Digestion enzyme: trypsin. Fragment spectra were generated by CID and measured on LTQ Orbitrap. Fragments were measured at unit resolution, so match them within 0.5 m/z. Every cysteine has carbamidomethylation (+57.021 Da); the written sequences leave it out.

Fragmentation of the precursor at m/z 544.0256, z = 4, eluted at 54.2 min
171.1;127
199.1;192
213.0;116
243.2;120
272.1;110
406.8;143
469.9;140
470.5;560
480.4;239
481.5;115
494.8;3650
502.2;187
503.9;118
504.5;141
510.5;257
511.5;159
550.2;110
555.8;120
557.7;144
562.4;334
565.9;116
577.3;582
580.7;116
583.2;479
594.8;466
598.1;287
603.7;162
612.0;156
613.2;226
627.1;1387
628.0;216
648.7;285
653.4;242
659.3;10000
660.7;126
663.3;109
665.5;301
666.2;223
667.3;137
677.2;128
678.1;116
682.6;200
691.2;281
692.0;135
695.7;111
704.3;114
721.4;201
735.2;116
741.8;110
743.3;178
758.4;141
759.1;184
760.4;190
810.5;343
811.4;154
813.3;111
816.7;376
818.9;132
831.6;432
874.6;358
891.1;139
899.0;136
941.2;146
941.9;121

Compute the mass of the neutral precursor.
Result 2172.073 Da; calc: (m/z − 1.00728) × 4.

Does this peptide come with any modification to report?
No.

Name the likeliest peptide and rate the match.
#1 TPPPSQGKGAEGQKPGFGYGGR | firm, 98%

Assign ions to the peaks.
810.5 -> y(8), 562.4 -> y(11)++, 627.1 -> y(12)++, 691.2 -> y(14)++, 659.3 -> y(20)+++, 480.4 -> b(5), 665.5 -> b(7), 811.4 -> y(8) isotope

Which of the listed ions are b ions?
b5 and b7.